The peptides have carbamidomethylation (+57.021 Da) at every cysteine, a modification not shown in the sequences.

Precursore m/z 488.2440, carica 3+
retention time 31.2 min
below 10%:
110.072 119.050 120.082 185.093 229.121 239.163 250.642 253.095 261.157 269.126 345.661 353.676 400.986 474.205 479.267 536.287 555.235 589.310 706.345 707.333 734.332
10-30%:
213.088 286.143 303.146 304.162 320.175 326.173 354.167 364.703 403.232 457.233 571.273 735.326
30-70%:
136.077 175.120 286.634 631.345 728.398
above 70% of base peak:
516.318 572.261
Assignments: 175.120 y1 +R, 304.162 y2 +E, 403.232 y3 +V, 516.318 y4 +L, 631.345 y5 +D, 728.398 y6 +P, 364.703 y6++, 320.175 b2 +YR, 457.233 b3 +H, 229.121 b3++, 572.261 b4 +N(deam), 286.634 b4++, 735.326 b5 +Y, 474.205 b7++ +PD, 303.146 b2-NH3, 555.235 b4-NH3, 571.273 b9-H2O++, 707.333 a5, 185.093 int(PD-CO), 213.088 int(PD), 253.095 int(HN(deam)), 326.173 int(PDL), 110.072 immonium H, 136.077 immonium Y
Putative IDs:
1. YRHN(deam)YPDLVER, 0.99
Mods: deamidation on N4 | Formula: C65H95N19O20 | Precursor mass error: +6.9 ppm | Intensity explained: 87% | Cleavages seen: 9 of 10 | Species: Homo sapiens | Neutral mass: 1461.710 Da | Order not fixed by the main ion series: Y1-R2

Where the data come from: The analysed material came from Homo sapiens. The protease here was trypsin. The spectra were recorded with HCD fragmentation.